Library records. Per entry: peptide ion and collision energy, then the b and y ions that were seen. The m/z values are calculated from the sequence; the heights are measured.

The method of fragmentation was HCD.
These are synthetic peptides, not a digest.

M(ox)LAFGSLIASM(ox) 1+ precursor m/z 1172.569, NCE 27
Ion at 166.053, int. 8 y(1)
Ion at 253.085, int. 20 y(2)
Ion at 261.127, int. 31 b(2)
Ion at 324.122, int. 28 y(3)
Ion at 332.164, int. 40 b(3)
Ion at 437.206, int. 25 y(4)
Ion at 479.232, int. 24 b(4)
Ion at 536.254, int. 21 b(5)
Ion at 550.291, int. 18 y(5)
Ion at 623.286, int. 33 b(6)
Ion at 637.323, int. 14 y(6)
Ion at 694.344, int. 24 y(7)
Ion at 736.370, int. 100 b(7)
Ion at 841.412, int. 29 y(8)
Ion at 849.454, int. 81 b(8)
Ion at 912.450, int. 18 y(9)
Ion at 920.491, int. 45 b(9)
Ion at 1007.523, int. 13 b(10)

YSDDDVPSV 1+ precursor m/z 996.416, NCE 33
Ion at 205.118, int. 21 y(2)
Ion at 251.103, int. 24 b(2)
Ion at 302.171, int. 100 y(3)
Ion at 366.130, int. 13 b(3)
Ion at 401.239, int. 5 y(4)
Ion at 481.157, int. 25 b(4)
Ion at 596.183, int. 41 b(5)
Ion at 695.252, int. 5 b(6)

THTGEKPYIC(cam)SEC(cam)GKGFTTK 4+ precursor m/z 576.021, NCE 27
Ion at 147.113, int. 8 y(1)
Ion at 239.114, int. 50 b(2)
Ion at 340.162, int. 8 b(3)
Ion at 449.726, int. 8 y(8)++
Ion at 526.226, int. 4 b(5)
Ion at 549.922, int. 23 y(14)+++
Ion at 553.298, int. 8 y(5)
Ion at 637.779, int. 15 y(11)++
Ion at 654.321, int. 8 b(6)
Ion at 654.641, int. 15 y(17)+++
Ion at 688.324, int. 100 y(18)+++
Ion at 694.321, int. 8 y(12)++
Ion at 775.853, int. 4 y(13)++
Ion at 824.379, int. 15 y(14)++

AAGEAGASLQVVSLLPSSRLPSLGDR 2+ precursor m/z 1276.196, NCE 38
Ion at 143.081, int. 3 b(2)
Ion at 175.119, int. 100 y(1)
Ion at 200.103, int. 13 b(3)
Ion at 290.146, int. 3 y(2)
Ion at 329.146, int. 16 b(4)
Ion at 347.167, int. 10 y(3)
Ion at 457.204, int. 13 b(6)
Ion at 460.251, int. 6 y(4)
Ion at 528.241, int. 13 b(7)
Ion at 547.283, int. 6 y(5)
Ion at 615.273, int. 10 b(8)
Ion at 644.336, int. 42 y(6)
Ion at 728.357, int. 10 b(9)
Ion at 749.423, int. 6 y(14)++
Ion at 757.420, int. 19 y(7)
Ion at 798.957, int. 6 y(15)++
Ion at 848.491, int. 6 y(16)++
Ion at 856.416, int. 13 b(10)
Ion at 912.521, int. 10 y(17)++
Ion at 955.484, int. 10 b(11)
Ion at 969.063, int. 6 y(18)++
Ion at 1012.579, int. 6 y(19)++
Ion at 1076.608, int. 6 y(21)++
Ion at 1112.126, int. 29 y(22)++
Ion at 1184.638, int. 6 y(11)
Ion at 1205.158, int. 3 y(24)++
Ion at 1240.677, int. 3 y(25)++

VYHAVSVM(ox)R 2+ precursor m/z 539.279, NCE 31
Ion at 175.119, int. 4 y(1)
Ion at 263.139, int. 3 b(2)
Ion at 400.198, int. 39 b(3)
Ion at 408.213, int. 100 y(7)++
Ion at 421.223, int. 2 y(3)
Ion at 471.235, int. 12 b(4)
Ion at 489.745, int. 17 y(8)++
Ion at 508.255, int. 15 y(4)
Ion at 570.303, int. 5 b(5)
Ion at 607.323, int. 30 y(5)
Ion at 657.336, int. 2 b(6)
Ion at 678.360, int. 51 y(6)
Ion at 815.419, int. 17 y(7)
Ion at 978.483, int. 1 y(8)

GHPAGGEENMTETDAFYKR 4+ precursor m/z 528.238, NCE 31
Ion at 175.119, int. 23 y(1)
Ion at 195.088, int. 55 b(2)
Ion at 239.114, int. 2 b(6)++
Ion at 292.140, int. 2 b(3)
Ion at 303.214, int. 10 y(2)
Ion at 303.635, int. 6 b(7)++
Ion at 307.176, int. 6 y(4)++
Ion at 342.695, int. 26 y(5)++
Ion at 363.178, int. 10 b(4)
Ion at 368.156, int. 5 b(8)++
Ion at 400.208, int. 10 y(6)++
Ion at 420.199, int. 13 b(5)
Ion at 421.201, int. 6 y(10)+++
Ion at 425.178, int. 6 b(9)++
Ion at 450.732, int. 46 y(7)++
Ion at 466.277, int. 30 y(3)
Ion at 477.220, int. 33 b(6)
Ion at 515.254, int. 49 y(8)++
Ion at 541.222, int. 12 b(11)++
Ion at 565.777, int. 100 y(9)++
Ion at 606.263, int. 50 b(7)
Ion at 613.346, int. 32 y(4)
Ion at 631.298, int. 28 y(10)++
Ion at 656.267, int. 6 b(13)++
Ion at 684.383, int. 40 y(5)
Ion at 688.319, int. 14 y(11)++
Ion at 735.306, int. 39 b(8)
Ion at 799.410, int. 33 y(6)
Ion at 849.349, int. 39 b(9)
Ion at 900.457, int. 51 y(7)
Ion at 980.389, int. 2 b(10)
Ion at 1029.500, int. 20 y(8)
Ion at 1130.548, int. 10 y(9)

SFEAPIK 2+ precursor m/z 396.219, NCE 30
Ion at 147.113, int. 26 y(1)
Ion at 235.108, int. 31 b(2)
Ion at 260.197, int. 8 y(2)
Ion at 352.703, int. 8 y(6)++
Ion at 357.250, int. 96 y(3)
Ion at 364.150, int. 5 b(3)
Ion at 428.287, int. 52 y(4)
Ion at 435.187, int. 2 b(4)
Ion at 557.329, int. 100 y(5)
Ion at 704.398, int. 13 y(6)

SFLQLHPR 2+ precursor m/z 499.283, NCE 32
Ion at 175.119, int. 13 y(1)
Ion at 235.108, int. 63 b(2)
Ion at 272.172, int. 63 y(2)
Ion at 325.690, int. 4 y(5)++
Ion at 348.192, int. 18 b(3)
Ion at 382.232, int. 26 y(6)++
Ion at 409.231, int. 55 y(3)
Ion at 455.767, int. 6 y(7)++
Ion at 476.250, int. 9 b(4)
Ion at 522.315, int. 72 y(4)
Ion at 589.334, int. 4 b(5)
Ion at 650.373, int. 100 y(5)
Ion at 726.393, int. 5 b(6)
Ion at 763.457, int. 96 y(6)

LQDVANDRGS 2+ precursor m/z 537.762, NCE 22
Ion at 242.150, int. 48 b(2)
Ion at 319.172, int. 2 y(3)
Ion at 357.177, int. 17 b(3)
Ion at 434.199, int. 3 y(4)
Ion at 456.245, int. 11 b(4)
Ion at 456.730, int. 1 b(8)++
Ion at 481.220, int. 11 y(9)++
Ion at 485.241, int. 2 b(9)++
Ion at 527.282, int. 4 b(5)
Ion at 548.242, int. 15 y(5)
Ion at 619.279, int. 38 y(6)
Ion at 718.348, int. 17 y(7)
Ion at 833.375, int. 100 y(8)
Ion at 961.433, int. 3 y(9)

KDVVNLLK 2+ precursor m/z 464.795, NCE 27
Ion at 147.113, int. 36 y(1)
Ion at 244.129, int. 9 b(2)
Ion at 260.197, int. 14 y(2)
Ion at 335.200, int. 1 b(6)++
Ion at 343.198, int. 6 b(3)
Ion at 373.281, int. 6 y(3)
Ion at 442.266, int. 3 b(4)
Ion at 487.324, int. 11 y(4)
Ion at 556.309, int. 9 b(5)
Ion at 586.392, int. 19 y(5)
Ion at 669.393, int. 27 b(6)
Ion at 685.461, int. 35 y(6)
Ion at 782.477, int. 18 b(7)
Ion at 800.488, int. 100 y(7)

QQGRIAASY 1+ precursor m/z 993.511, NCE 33
Ion at 257.124, int. 40 b(2)
Ion at 269.113, int. 17 y(2)
Ion at 314.146, int. 19 b(3)
Ion at 470.247, int. 100 b(4)
Ion at 524.271, int. 29 y(5)
Ion at 583.331, int. 29 b(5)
Ion at 680.373, int. 29 y(6)
Ion at 725.405, int. 31 b(7)
Ion at 737.394, int. 48 y(7)
Ion at 812.437, int. 98 b(8)